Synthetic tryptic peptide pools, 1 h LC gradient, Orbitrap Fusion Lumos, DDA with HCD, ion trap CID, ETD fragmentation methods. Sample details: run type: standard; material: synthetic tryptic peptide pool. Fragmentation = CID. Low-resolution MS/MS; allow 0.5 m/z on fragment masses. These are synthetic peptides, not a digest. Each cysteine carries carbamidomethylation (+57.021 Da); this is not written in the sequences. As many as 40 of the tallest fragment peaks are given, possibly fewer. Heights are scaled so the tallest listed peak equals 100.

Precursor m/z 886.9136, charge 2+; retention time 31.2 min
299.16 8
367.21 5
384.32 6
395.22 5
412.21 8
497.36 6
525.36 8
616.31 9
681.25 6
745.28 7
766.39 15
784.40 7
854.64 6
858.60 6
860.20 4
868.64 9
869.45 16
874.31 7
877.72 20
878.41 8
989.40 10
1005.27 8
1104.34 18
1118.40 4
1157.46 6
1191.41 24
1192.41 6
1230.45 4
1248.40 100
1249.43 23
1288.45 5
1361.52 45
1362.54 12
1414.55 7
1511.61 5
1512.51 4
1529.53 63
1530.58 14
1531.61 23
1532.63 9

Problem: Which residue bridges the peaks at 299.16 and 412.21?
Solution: The peaks are 113.05 apart, matching leucine or isoleucine (L/I) with residue mass 113.08.

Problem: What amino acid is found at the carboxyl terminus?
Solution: That is lysine (K).

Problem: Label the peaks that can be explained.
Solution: y5 = 616.31, y6 = 745.28, y7 = 874.31, y8 = 989.40, y9 = 1104.34, y10 = 1191.41, y11 = 1248.40, y12 = 1361.52, y12 2+ = 681.25, y14 = 1531.61, b3 = 299.16, b4 = 412.21, b5 = 525.36, b8 = 784.40, b11 = 1157.46, b13 = 1414.55, b14 = 1529.53, y11-H2O = 1230.45, b4-NH3 = 395.22, b14-H2O = 1511.61, a4 = 384.32, a5 = 497.36, b8-H2O or y14 2+ = 766.39, prec-H2O 2+ = 877.72, y10 13C = 1192.41, y11 13C = 1249.43, y12 13C = 1362.54, b14 13C = 1530.58, y14 13C = 1532.63

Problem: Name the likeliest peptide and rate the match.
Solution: LQGLLGSDDEEQEDPK
Conf.: very strong

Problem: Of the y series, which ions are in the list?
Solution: y5, y6, y7, y8, y9, y10, y11, y12 and y14.

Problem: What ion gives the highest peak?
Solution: m/z 1248.40, ion y11, the last 11 residues (GSDDEEQEDPK), charge 1+.